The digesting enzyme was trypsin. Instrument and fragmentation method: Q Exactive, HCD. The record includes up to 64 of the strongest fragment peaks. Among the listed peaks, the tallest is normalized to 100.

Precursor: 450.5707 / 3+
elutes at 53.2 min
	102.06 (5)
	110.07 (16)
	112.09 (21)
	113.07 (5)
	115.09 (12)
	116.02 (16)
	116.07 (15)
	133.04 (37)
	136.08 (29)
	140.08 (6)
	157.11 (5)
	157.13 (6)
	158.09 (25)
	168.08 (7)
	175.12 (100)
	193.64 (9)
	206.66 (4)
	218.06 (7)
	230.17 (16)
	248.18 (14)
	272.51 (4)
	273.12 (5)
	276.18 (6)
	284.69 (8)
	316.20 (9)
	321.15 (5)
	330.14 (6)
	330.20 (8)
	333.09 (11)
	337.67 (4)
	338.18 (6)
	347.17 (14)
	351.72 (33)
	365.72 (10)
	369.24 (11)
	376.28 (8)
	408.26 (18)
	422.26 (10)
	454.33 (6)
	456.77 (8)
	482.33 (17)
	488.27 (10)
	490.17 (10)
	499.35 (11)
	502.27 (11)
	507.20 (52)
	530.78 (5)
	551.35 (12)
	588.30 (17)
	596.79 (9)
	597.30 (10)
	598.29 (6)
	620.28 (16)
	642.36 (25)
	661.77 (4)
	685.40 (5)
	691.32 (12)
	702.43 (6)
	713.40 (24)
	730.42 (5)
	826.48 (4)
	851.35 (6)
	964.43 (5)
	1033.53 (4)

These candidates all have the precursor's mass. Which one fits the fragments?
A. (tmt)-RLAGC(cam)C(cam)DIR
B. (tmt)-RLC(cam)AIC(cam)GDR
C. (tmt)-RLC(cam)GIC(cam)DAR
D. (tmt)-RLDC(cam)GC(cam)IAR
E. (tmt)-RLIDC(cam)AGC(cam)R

Answer: B, (tmt)-RLC(cam)AIC(cam)GDR. Match counts for b and y ions: 6 for A, 16 for B, 8 for C, 6 for D and 7 for E.

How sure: 0.99
Fragment matches: {"112.09": "imm. R-NH3", "133.04": "imm. C(cam)", "157.11": "y1-H2O", "158.09": "y1-NH3", "175.12": "y1", "193.64": "b1^2+", "218.06": "internal-C(cam)G", "230.17": "whole tag", "273.12": "y2-NH3", "330.14": "y3-NH3", "330.20": "b3^2+", "333.09": "internal-C(cam)GD", "347.17": "y3", "365.72": "b4^2+", "422.26": "b5^2+", "482.33": "b2-NH3", "490.17": "y4-NH3", "499.35": "b2", "502.27": "b6^2+", "507.20": "y4", "530.78": "b7^2+", "588.30": "b8^2+", "620.28": "y5", "642.36": "b3-NH3", "691.32": "y6", "702.43": "a4", "713.40": "b4-NH3", "730.42": "b4", "826.48": "b5-NH3", "851.35": "y7", "964.43": "y8"}